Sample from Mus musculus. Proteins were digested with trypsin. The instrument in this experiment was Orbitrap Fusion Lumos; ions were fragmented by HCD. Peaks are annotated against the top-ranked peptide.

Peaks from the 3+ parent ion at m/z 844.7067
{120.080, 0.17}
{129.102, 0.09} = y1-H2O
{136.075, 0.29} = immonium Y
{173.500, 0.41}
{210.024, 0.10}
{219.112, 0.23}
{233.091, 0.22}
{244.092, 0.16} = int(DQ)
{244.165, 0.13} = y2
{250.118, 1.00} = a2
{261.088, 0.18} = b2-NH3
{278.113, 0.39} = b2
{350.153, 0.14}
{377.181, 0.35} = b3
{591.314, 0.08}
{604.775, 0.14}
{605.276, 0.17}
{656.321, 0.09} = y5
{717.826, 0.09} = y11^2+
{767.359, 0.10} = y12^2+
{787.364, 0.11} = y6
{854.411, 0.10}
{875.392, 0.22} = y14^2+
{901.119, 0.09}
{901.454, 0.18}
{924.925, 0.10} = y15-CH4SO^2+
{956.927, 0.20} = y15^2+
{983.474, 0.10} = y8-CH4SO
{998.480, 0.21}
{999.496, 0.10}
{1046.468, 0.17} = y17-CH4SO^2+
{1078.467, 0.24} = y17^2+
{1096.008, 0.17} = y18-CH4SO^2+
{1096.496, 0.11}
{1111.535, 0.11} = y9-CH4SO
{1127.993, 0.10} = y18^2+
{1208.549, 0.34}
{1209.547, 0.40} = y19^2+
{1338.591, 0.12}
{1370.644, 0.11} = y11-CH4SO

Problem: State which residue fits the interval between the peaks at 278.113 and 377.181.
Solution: The separation is 99.068, consistent with valine (V) at residue mass 99.068.

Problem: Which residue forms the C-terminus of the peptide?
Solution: K (lysine).

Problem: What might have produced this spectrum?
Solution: NYVDQYSEVC(+57.02)VQM(+15.99)LMHM(+15.99)QPK
P(correct): 90%

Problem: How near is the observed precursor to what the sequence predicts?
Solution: Since the calculated m/z is 844.7057, the error works out to +1.2 ppm.

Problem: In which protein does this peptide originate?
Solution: Prosaposin (Psap, Q8BFQ1), residues 242 to 261.

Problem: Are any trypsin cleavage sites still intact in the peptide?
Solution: No missed cleavages.

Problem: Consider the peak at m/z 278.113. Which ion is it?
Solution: m/z 278.113, ion b2, the first 2 residues (NY), charge 1+.